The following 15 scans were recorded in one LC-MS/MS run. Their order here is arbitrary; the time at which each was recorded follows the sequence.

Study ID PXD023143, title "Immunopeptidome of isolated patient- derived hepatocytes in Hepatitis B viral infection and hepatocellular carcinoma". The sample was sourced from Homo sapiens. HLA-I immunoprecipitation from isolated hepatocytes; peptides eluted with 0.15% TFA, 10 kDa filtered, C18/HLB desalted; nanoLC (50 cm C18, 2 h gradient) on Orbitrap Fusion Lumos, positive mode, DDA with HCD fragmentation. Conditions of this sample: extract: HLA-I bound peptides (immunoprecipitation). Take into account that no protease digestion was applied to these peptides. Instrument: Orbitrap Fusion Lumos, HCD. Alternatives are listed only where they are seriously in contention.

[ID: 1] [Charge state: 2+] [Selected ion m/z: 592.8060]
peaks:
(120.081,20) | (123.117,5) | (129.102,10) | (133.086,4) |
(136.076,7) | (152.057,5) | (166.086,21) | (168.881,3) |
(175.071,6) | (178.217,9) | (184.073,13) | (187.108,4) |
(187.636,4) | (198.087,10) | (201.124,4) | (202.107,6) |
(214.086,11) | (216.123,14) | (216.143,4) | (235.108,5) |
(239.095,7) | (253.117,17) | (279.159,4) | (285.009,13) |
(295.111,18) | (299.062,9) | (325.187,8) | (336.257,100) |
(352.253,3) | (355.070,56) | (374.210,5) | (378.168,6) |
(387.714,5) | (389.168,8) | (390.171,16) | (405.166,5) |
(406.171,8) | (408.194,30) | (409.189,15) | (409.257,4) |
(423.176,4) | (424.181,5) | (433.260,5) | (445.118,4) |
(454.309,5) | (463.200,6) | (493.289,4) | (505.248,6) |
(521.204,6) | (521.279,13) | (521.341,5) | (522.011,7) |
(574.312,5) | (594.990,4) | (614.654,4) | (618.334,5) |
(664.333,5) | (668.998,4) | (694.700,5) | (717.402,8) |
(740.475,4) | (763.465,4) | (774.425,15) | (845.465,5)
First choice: FM(ox)ILPVGASSF
Certainty: 99%
Ion assignments:
m/z 166.086: y1 +F
m/z 253.117: y2 +S
m/z 664.333: y7
m/z 295.111: b2 +FM(ox)
m/z 408.194: b3 +I
m/z 521.279: b4 +L
m/z 618.334: b5 +P
m/z 717.402: b6 +V
m/z 774.425: b7 +G
m/z 845.465: b8 +A
m/z 235.108: y2-H2O
m/z 493.289: a4
m/z 325.187: PVGA internal
m/z 374.210: M(ox)IL internal
m/z 120.081: immonium F
tR = 91.9 min

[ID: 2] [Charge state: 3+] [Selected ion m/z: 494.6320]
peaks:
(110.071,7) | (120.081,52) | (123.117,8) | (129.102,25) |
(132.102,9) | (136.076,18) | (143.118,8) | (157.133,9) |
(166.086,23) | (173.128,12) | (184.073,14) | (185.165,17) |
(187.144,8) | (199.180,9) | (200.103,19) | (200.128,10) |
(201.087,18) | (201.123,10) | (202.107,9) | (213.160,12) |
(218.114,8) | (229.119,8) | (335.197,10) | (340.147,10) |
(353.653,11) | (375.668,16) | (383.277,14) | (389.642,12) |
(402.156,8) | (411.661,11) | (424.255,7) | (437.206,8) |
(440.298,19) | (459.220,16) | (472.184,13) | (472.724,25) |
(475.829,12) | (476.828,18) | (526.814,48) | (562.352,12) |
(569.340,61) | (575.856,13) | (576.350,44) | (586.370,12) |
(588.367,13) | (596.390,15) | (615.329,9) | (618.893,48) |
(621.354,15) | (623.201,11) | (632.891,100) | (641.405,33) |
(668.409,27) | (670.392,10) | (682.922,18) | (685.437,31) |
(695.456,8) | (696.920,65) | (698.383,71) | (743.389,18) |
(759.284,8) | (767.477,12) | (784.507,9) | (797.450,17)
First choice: RLLGEEVVRVLQA
Certainty: 99%
Ion assignments:
m/z 218.114: y2 +QA
m/z 586.370: y5 +RVL
m/z 685.437: y6 +V
m/z 784.507: y7 +V
m/z 383.277: b3 +RLL
m/z 440.298: b4 +G
m/z 569.340: b5 +E
m/z 698.383: b6 +E
m/z 797.450: b7 +V
m/z 526.814: b9++ +VR
m/z 576.350: b10++ +V
m/z 632.891: b11++ +L
m/z 696.920: b12++ +Q
m/z 200.103: y2-H2O
m/z 201.087: y2-NH3
m/z 668.409: y6-NH3
m/z 767.477: y7-NH3
m/z 670.392: a6
m/z 185.165: VL-CO internal
m/z 201.123: EV-CO internal
m/z 213.160: VL internal
m/z 229.119: EV internal
tR = 70.2 min

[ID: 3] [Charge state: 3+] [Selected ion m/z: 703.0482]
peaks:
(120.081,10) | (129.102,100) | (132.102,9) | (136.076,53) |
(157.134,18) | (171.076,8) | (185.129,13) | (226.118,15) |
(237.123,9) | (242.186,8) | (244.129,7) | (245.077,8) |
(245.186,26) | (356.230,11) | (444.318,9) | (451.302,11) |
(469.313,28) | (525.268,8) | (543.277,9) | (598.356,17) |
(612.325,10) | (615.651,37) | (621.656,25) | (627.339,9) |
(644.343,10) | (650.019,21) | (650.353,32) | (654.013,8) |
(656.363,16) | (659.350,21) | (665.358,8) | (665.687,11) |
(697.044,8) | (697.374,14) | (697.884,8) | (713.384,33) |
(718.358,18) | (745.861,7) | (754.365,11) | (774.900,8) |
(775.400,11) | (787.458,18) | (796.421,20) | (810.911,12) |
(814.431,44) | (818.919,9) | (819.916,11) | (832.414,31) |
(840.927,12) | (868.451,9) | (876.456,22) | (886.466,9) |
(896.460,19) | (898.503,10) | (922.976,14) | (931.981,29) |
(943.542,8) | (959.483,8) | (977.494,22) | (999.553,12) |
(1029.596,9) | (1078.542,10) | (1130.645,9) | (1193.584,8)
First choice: GGLKLEDTYTNKDLDKALL
Certainty: 99%
Ion assignments:
m/z 132.102: y1 +L
m/z 245.186: y2 +L
m/z 444.318: y4 +KA
m/z 787.458: y7 +DLD
m/z 1029.596: y9 +NK
m/z 1130.645: y10 +T
m/z 697.884: y12++ +TY
m/z 819.916: y14++ +ED
m/z 876.456: y15++ +L
m/z 627.339: y16+++ +K
m/z 356.230: b4
m/z 469.313: b5 +L
m/z 598.356: b6 +E
m/z 713.384: b7 +D
m/z 814.431: b8 +T
m/z 977.494: b9 +Y
m/z 1078.542: b10 +T
m/z 718.358: b13++ +NKD
m/z 774.900: b14++ +L
m/z 832.414: b15++ +D
m/z 896.460: b16++ +K
m/z 931.981: b17++ +A
m/z 810.911: y14-H2O++
m/z 451.302: b5-H2O
m/z 796.421: b8-H2O
m/z 959.483: b9-H2O
m/z 922.976: b17-H2O++
m/z 697.044: precursor-H2O+++
m/z 697.374: precursor-NH3+++
m/z 157.134: AL-CO internal
m/z 185.129: AL internal
m/z 242.186: LK internal
m/z 244.129: KD internal
m/z 245.077: ED internal
m/z 136.076: immonium Y
m/z 775.400: b14++ isotope
tR = 63.9 min

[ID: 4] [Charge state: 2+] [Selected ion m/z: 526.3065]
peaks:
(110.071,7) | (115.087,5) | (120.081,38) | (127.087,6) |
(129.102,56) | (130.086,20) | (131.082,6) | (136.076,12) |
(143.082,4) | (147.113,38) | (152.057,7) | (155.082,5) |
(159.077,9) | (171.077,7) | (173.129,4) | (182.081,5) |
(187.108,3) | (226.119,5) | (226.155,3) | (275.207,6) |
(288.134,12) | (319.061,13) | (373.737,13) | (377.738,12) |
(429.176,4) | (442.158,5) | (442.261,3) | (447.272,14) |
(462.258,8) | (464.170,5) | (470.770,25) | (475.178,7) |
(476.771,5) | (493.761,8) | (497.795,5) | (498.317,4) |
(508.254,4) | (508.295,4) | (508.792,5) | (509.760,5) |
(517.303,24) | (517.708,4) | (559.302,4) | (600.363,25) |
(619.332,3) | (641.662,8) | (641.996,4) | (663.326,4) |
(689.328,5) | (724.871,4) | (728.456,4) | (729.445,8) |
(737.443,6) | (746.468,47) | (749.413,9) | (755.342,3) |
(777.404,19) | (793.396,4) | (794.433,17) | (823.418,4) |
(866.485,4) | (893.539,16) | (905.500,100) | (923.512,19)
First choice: GTFPRAFKK
Certainty: 99%
Ion assignments:
m/z 147.113: y1 +K
m/z 275.207: y2 +K
m/z 746.468: y6
m/z 373.737: y6++
m/z 893.539: y7 +F
m/z 447.272: y7++
m/z 497.795: y8++ +T
m/z 159.077: b2 +GT
m/z 559.302: b5 +FPR
m/z 777.404: b7 +AF
m/z 905.500: b8 +K
m/z 129.102: y1-H2O
m/z 130.086: y1-NH3
m/z 729.445: y6-NH3
m/z 288.134: b3-H2O
m/z 131.082: a2
m/z 749.413: a7
m/z 517.303: precursor-H2O++
m/z 600.363: PRAFK internal
m/z 120.081: immonium F
tR = 32.3 min

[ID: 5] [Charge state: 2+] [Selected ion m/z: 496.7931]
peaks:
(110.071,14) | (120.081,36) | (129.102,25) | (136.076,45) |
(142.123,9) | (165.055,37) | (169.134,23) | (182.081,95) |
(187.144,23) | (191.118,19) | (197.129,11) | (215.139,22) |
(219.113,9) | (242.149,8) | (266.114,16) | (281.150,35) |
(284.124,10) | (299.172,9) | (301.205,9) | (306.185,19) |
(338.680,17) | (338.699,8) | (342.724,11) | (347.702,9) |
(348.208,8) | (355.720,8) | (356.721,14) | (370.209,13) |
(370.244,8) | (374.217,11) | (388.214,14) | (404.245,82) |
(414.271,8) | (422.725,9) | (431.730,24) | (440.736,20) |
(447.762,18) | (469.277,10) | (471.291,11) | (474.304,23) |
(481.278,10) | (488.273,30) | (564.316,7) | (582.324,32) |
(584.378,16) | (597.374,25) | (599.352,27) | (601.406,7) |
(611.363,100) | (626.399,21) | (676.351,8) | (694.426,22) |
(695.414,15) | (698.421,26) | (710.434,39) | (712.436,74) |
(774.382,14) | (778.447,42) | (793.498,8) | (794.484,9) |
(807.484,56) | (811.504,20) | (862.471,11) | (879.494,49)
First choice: ITKAGLQVY
Certainty: 99%
Ion assignments:
m/z 182.081: y1 +Y
m/z 281.150: y2 +V
m/z 778.447: y7
m/z 879.494: y8 +T
m/z 215.139: b2 +IT
m/z 414.271: b4 +KA
m/z 471.291: b5 +G
m/z 584.378: b6 +L
m/z 712.436: b7 +Q
m/z 356.721: b7++
m/z 811.504: b8 +V
m/z 862.471: y8-NH3
m/z 197.129: b2-H2O
m/z 694.426: b7-H2O
m/z 695.414: b7-NH3
m/z 348.208: b7-NH3++
m/z 793.498: b8-H2O
m/z 794.484: b8-NH3
m/z 187.144: a2
m/z 242.149: LQ internal
m/z 299.172: GLQ internal
m/z 370.209: AGLQ internal
m/z 370.244: KAGL internal
m/z 136.076: immonium Y
tR = 47.9 min

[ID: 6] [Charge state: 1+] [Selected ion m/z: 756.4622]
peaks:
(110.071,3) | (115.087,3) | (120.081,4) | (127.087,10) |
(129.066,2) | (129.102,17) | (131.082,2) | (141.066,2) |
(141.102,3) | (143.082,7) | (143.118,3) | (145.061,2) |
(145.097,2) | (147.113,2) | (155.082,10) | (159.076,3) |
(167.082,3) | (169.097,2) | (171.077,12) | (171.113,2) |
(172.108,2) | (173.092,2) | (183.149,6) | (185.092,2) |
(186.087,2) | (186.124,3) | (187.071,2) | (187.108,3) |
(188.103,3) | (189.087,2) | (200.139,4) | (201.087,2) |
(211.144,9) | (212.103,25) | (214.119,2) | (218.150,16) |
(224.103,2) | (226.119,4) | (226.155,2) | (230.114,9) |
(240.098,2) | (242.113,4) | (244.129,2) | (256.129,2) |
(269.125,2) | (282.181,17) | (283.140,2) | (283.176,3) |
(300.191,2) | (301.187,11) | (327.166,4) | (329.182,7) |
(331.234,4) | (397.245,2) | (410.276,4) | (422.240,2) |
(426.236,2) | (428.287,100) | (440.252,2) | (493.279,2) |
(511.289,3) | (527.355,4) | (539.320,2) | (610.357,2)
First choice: ASAVPLAK
Certainty: 99%
Ion assignments:
m/z 147.113: y1 +K
m/z 218.150: y2 +A
m/z 331.234: y3 +L
m/z 428.287: y4 +P
m/z 527.355: y5 +V
m/z 159.076: b2 +AS
m/z 230.114: b3 +A
m/z 329.182: b4 +V
m/z 426.236: b5 +P
m/z 539.320: b6 +L
m/z 610.357: b7 +A
m/z 129.102: y1-H2O
m/z 200.139: y2-H2O
m/z 410.276: y4-H2O
m/z 131.082: a2
m/z 301.187: a4
m/z 143.118: AV-CO internal
m/z 171.113: AV internal
m/z 183.149: PL-CO internal
m/z 211.144: PL internal
m/z 282.181: PLA internal
tR = 37.0 min

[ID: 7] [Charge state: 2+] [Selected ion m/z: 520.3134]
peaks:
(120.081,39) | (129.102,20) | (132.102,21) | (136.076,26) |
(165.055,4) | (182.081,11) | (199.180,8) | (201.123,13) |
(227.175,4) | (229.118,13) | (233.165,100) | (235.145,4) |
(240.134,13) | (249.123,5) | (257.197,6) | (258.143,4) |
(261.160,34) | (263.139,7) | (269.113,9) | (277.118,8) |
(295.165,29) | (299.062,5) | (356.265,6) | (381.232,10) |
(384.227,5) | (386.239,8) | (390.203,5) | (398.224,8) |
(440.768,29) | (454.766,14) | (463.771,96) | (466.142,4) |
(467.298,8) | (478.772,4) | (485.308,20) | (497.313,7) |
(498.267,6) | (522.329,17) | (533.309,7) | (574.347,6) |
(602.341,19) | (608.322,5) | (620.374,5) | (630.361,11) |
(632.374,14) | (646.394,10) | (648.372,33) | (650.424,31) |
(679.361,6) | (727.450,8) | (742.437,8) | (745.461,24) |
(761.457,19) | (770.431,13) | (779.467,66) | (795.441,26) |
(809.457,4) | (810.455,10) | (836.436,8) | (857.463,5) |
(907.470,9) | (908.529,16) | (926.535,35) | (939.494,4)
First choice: LFEKKVYL
Certainty: 99%
Ion assignments:
m/z 132.102: y1 +L
m/z 295.165: y2 +Y
m/z 522.329: y4 +KV
m/z 650.424: y5 +K
m/z 779.467: y6 +E
m/z 926.535: y7 +F
m/z 463.771: y7++
m/z 261.160: b2 +LF
m/z 390.203: b3 +E
m/z 646.394: b5 +KK
m/z 745.461: b6 +V
m/z 908.529: b7 +Y
m/z 454.766: b7++
m/z 761.457: y6-H2O
m/z 381.232: y6-H2O++
m/z 727.450: b6-H2O
m/z 233.165: a2
m/z 235.145: VY-CO internal
m/z 240.134: EK-H2O internal
m/z 249.123: FE-CO internal
m/z 257.197: KK internal
m/z 258.143: EK internal
m/z 263.139: VY internal
m/z 277.118: FE internal
m/z 356.265: KKV internal
m/z 386.239: EKK internal
m/z 485.308: EKKV internal
m/z 533.309: FEKK internal
m/z 120.081: immonium F
m/z 136.076: immonium Y
tR = 57.9 min

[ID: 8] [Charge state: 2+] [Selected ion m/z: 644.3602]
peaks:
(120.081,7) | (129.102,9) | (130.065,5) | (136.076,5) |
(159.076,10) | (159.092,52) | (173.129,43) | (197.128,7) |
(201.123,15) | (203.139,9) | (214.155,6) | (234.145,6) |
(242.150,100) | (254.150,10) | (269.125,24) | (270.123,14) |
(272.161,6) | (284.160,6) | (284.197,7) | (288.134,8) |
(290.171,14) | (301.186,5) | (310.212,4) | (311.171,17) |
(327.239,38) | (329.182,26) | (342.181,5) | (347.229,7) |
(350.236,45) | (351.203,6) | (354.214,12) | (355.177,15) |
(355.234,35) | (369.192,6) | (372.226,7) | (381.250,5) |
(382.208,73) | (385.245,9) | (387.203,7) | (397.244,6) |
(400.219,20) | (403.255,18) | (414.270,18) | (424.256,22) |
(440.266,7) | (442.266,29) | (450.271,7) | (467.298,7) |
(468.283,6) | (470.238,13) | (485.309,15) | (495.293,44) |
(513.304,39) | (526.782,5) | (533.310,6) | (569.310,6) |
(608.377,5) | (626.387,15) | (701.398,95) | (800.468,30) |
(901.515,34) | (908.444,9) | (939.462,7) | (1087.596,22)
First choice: SLWTVPAWISK
Certainty: 99%
Ion assignments:
m/z 234.145: y2 +SK
m/z 347.229: y3 +I
m/z 533.310: y4 +W
m/z 701.398: y6 +PA
m/z 351.203: y6++
m/z 800.468: y7 +V
m/z 901.515: y8 +T
m/z 1087.596: y9 +W
m/z 201.123: b2 +SL
m/z 387.203: b3 +W
m/z 129.102: y1-H2O
m/z 369.192: b3-H2O
m/z 470.238: b4-H2O
m/z 569.310: b5-H2O
m/z 173.129: a2
m/z 355.177: PAW internal
m/z 159.092: immonium W
tR = 85.7 min

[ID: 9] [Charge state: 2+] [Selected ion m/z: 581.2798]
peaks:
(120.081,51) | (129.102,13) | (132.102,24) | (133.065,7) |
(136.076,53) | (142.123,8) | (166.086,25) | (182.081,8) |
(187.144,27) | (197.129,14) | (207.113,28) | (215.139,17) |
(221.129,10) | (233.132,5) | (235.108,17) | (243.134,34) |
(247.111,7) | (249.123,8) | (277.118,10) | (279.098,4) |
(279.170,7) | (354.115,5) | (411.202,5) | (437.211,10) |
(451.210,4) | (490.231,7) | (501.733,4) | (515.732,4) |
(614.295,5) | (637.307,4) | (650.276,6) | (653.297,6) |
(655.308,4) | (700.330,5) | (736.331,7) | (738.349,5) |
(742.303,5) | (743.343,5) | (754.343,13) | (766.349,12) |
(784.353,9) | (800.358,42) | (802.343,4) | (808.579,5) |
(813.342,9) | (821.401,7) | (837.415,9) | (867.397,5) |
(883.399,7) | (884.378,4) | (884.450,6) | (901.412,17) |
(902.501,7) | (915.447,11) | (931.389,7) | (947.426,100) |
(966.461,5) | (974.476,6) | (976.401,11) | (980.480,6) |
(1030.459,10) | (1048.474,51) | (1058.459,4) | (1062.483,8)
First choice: VM(ox)DKYTFEL
Certainty: 99%
Ion assignments:
m/z 132.102: y1 +L
m/z 915.447: y7
m/z 1062.483: y8 +M(ox)
m/z 247.111: b2 +VM(ox)
m/z 490.231: b4 +DK
m/z 653.297: b5 +Y
m/z 754.343: b6 +T
m/z 901.412: b7 +F
m/z 451.210: b7++
m/z 1030.459: b8 +E
m/z 515.732: b8++
m/z 243.134: y2-H2O
m/z 736.331: b6-H2O
m/z 837.415: b7-CH4SO
m/z 883.399: b7-H2O
m/z 966.461: b8-CH4SO
m/z 120.081: immonium F
m/z 136.076: immonium Y
tR = 66.5 min

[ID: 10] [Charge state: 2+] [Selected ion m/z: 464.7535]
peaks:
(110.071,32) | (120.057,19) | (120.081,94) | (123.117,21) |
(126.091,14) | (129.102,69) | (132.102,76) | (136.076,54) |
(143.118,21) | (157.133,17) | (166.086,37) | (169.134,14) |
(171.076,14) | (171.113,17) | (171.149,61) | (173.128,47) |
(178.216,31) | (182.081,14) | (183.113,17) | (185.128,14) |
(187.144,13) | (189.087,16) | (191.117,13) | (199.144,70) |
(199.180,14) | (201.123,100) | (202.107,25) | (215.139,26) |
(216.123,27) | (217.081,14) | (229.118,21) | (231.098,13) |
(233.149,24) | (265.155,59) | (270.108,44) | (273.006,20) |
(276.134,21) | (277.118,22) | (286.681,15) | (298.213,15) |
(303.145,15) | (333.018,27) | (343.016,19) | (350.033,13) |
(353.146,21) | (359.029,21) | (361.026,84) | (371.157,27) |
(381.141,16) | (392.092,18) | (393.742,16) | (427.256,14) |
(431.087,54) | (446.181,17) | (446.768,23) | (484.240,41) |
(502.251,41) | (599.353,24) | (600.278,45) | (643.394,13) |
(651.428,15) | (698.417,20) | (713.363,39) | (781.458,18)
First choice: VVVEPGDTL
Certainty: 98%
Ion assignments:
m/z 132.102: y1 +L
m/z 233.149: y2 +T
m/z 502.251: y5 +PGD
m/z 199.144: b2 +VV
m/z 298.213: b3 +V
m/z 427.256: b4 +E
m/z 215.139: y2-H2O
m/z 484.240: y5-H2O
m/z 171.149: a2
tR = 58.4 min

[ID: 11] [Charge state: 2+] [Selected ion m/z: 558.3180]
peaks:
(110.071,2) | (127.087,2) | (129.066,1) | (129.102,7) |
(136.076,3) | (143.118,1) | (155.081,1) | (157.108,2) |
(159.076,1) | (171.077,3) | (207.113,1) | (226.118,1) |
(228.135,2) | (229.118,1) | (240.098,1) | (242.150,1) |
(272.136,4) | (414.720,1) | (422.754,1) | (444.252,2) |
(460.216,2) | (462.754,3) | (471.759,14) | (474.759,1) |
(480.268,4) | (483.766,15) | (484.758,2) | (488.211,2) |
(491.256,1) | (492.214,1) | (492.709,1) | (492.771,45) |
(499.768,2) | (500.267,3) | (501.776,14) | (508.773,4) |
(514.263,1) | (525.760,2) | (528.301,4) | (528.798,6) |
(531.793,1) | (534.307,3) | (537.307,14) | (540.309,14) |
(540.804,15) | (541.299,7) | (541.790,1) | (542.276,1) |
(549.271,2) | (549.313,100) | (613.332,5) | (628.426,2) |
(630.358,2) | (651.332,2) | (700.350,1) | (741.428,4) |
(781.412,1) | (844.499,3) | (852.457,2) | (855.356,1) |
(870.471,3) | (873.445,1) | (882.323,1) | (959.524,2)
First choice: RDSERALRL
Certainty: 98%
Ion assignments:
m/z 628.426: y5
m/z 844.499: y7 +SE
m/z 422.754: y7++
m/z 959.524: y8 +D
m/z 480.268: y8++
m/z 272.136: b2 +RD
m/z 488.211: b4 +SE
m/z 414.720: b7++ +RAL
m/z 492.771: b8++ +R
m/z 471.759: y8-NH3++
m/z 483.766: b8-H2O++
m/z 460.216: a4
m/z 549.313: precursor-H2O++
tR = 34.2 min

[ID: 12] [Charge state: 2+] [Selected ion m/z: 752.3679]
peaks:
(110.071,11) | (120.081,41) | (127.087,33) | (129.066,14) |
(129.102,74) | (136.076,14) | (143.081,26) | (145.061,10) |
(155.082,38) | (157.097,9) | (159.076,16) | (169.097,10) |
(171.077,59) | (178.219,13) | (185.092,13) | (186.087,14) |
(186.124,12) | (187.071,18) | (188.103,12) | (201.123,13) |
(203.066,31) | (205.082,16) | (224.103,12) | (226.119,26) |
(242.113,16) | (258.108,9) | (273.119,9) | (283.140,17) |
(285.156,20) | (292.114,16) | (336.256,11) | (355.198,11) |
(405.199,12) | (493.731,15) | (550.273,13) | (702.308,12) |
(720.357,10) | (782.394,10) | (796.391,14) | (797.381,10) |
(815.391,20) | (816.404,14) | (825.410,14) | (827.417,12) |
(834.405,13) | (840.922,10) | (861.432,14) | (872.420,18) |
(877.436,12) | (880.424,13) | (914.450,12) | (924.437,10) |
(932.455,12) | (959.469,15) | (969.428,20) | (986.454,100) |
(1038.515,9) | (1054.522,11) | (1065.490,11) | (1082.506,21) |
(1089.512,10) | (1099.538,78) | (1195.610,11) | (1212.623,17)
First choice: SANGDKEIGNIISDA
Certainty: 99%
Ion assignments:
m/z 205.082: y2 +DA
m/z 292.114: y3 +S
m/z 405.199: y4 +I
m/z 159.076: b2 +SA
m/z 273.119: b3 +N
m/z 702.308: b7
m/z 815.391: b8 +I
m/z 986.454: b10 +GN
m/z 493.731: b10++
m/z 1099.538: b11 +I
m/z 550.273: b11++
m/z 1212.623: b12 +I
m/z 187.071: y2-H2O
m/z 914.450: y9-NH3
m/z 797.381: b8-H2O
m/z 969.428: b10-NH3
m/z 1082.506: b11-NH3
m/z 285.156: IGN internal
tR = 58.6 min

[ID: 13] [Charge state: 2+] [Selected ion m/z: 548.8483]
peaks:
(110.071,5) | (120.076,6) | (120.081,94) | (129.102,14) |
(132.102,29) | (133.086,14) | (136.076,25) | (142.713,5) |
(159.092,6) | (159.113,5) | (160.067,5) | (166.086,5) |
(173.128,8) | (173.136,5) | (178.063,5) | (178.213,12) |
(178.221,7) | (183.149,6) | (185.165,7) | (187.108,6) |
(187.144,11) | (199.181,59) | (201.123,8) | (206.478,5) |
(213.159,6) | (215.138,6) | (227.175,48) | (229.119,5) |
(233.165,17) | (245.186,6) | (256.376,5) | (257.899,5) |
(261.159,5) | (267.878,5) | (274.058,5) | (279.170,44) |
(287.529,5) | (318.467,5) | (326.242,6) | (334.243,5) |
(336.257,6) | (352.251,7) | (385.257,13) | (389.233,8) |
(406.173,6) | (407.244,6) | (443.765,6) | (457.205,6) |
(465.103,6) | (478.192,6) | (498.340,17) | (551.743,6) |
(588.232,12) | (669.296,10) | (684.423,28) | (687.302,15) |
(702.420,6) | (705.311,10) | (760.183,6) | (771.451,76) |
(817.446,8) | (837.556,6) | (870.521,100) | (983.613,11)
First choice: ILVSWLPRL
Certainty: 99%
Ion assignments:
m/z 132.102: y1 +L
m/z 385.257: y3 +PR
m/z 498.340: y4 +L
m/z 684.423: y5 +W
m/z 771.451: y6 +S
m/z 870.521: y7 +V
m/z 983.613: y8 +L
m/z 227.175: b2 +IL
m/z 326.242: b3 +V
m/z 199.181: a2
m/z 159.113: VS-CO internal
m/z 185.165: LV-CO internal
m/z 187.108: VS internal
m/z 213.159: LV internal
m/z 159.092: immonium W
tR = 91.9 min

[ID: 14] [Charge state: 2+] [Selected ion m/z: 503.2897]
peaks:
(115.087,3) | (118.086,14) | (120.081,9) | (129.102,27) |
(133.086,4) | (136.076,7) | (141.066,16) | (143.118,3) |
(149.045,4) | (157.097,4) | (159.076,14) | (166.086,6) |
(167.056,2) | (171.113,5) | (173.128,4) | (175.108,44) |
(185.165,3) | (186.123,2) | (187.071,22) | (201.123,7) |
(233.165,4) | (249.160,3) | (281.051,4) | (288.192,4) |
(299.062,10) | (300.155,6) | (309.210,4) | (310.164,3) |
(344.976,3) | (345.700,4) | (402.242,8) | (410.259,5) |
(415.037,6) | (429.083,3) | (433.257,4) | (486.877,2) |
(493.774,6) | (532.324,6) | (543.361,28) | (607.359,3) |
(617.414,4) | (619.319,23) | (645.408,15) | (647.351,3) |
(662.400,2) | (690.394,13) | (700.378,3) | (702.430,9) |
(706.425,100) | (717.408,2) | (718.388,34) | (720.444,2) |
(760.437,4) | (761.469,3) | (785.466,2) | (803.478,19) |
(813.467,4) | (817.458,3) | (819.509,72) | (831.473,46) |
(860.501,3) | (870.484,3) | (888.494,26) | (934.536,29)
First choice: ADLYRVLGV
Certainty: 99%
Ion assignments:
m/z 118.086: y1 +V
m/z 175.108: y2 +G
m/z 288.192: y3 +L
m/z 543.361: y5 +RV
m/z 706.425: y6 +Y
m/z 819.509: y7 +L
m/z 410.259: y7++
m/z 934.536: y8 +D
m/z 187.071: b2 +AD
m/z 300.155: b3 +L
m/z 619.319: b5 +YR
m/z 310.164: b5++
m/z 718.388: b6 +V
m/z 831.473: b7 +L
m/z 888.494: b8 +G
m/z 157.097: y2-H2O
m/z 700.378: b6-H2O
m/z 813.467: b7-H2O
m/z 870.484: b8-H2O
m/z 159.076: a2
m/z 690.394: a6
m/z 803.478: a7
m/z 860.501: a8
m/z 143.118: LG-CO internal
m/z 171.113: LG internal
m/z 433.257: LYR internal
m/z 532.324: LYRV internal
m/z 136.076: immonium Y
tR = 73.3 min

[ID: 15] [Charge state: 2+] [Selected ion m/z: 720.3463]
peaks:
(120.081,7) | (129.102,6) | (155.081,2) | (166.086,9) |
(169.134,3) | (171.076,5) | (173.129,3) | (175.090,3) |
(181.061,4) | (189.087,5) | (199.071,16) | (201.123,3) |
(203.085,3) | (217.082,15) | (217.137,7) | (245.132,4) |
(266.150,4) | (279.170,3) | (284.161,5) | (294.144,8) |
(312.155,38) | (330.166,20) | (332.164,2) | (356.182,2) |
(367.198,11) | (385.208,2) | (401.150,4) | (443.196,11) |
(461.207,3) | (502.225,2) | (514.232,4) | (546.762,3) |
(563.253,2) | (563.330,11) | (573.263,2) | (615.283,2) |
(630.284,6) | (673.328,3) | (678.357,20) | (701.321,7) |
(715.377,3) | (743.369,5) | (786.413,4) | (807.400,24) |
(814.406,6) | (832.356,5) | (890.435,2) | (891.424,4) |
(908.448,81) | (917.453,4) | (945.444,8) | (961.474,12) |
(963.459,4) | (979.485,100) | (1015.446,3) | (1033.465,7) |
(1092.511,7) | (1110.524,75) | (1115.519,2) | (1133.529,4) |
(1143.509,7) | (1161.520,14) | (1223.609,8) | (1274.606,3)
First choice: ESIMATEDRQLF
Certainty: 99%
Ion assignments:
m/z 166.086: y1 +F
m/z 279.170: y2 +L
m/z 563.330: y4 +RQ
m/z 678.357: y5 +D
m/z 807.400: y6 +E
m/z 908.448: y7 +T
m/z 979.485: y8 +A
m/z 1110.524: y9 +M
m/z 1223.609: y10 +I
m/z 217.082: b2 +ES
m/z 330.166: b3 +I
m/z 461.207: b4 +M
m/z 1033.465: b9
m/z 1161.520: b10 +Q
m/z 1274.606: b11 +L
m/z 890.435: y7-H2O
m/z 891.424: y7-NH3
m/z 961.474: y8-H2O
m/z 1092.511: y9-H2O
m/z 546.762: y9-H2O++
m/z 199.071: b2-H2O
m/z 312.155: b3-H2O
m/z 443.196: b4-H2O
m/z 514.232: b5-H2O
m/z 615.283: b6-H2O
m/z 1015.446: b9-H2O
m/z 1143.509: b10-H2O
m/z 189.087: a2
m/z 1133.529: a10
m/z 173.129: SI-CO internal
m/z 175.090: MA-CO internal
m/z 201.123: SI internal
m/z 203.085: MA internal
m/z 217.137: IM-CO internal
m/z 245.132: IM internal
m/z 332.164: SIM internal
m/z 502.225: TEDR internal
m/z 120.081: immonium F
tR = 67.5 min